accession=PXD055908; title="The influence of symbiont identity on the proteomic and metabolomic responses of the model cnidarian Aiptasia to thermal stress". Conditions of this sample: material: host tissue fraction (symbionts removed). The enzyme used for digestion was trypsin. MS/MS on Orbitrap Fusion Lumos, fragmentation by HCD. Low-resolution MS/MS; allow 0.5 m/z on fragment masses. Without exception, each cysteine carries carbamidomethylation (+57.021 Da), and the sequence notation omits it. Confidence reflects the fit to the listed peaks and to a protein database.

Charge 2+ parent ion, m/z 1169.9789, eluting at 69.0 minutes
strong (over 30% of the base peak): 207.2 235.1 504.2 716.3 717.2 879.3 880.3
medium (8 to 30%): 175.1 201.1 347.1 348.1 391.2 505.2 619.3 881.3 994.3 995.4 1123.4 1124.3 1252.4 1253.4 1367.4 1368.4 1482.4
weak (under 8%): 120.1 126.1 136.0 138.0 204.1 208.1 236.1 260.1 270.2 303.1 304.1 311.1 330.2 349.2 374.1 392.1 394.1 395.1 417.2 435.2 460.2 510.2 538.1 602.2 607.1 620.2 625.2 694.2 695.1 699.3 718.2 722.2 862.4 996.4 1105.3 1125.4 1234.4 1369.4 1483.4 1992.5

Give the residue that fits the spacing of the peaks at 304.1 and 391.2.
The gap amounts to 87.1; the matching residue is serine (S) at residue mass 87.0.

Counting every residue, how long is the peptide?
It has 20 residues.

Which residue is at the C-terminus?
Arginine, symbol R.

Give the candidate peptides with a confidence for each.
1. SFISSGDYDDEEDYPDLSER (99%)

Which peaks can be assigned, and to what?
120.1 (imm. F), 136.0 (imm. Y), 175.1 (y1), 207.2 (a2), 235.1 (b2), 304.1 (y2), 330.2 (b3-H2O), 348.1 (b3), 374.1 (y3-NH3), 391.2 (y3), 392.1 (y3 iso1), 417.2 (b4-H2O), 435.2 (b4), 504.2 (y4), 505.2 (y4 iso1), 602.2 (y5-NH3), 619.3 (y5), 620.2 (y5 iso1), 694.2 (b7), 699.3 (y6-NH3), 716.3 (y6), 717.2 (y6 iso1), 862.4 (y7-NH3), 879.3 (y7), 880.3 (y7 iso1), 994.3 (y8), 995.4 (y8 iso1), 1105.3 (y9-H2O), 1123.4 (y9), 1124.3 (y9 iso1), 1234.4 (y10-H2O), 1252.4 (y10), 1253.4 (y10 iso1), 1367.4 (y11), 1368.4 (y11 iso1), 1482.4 (y12), 1483.4 (y12 iso1)

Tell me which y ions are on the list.
y1, y2, y3, y4, y5, y6, y7, y8, y9, y10, y11 and y12.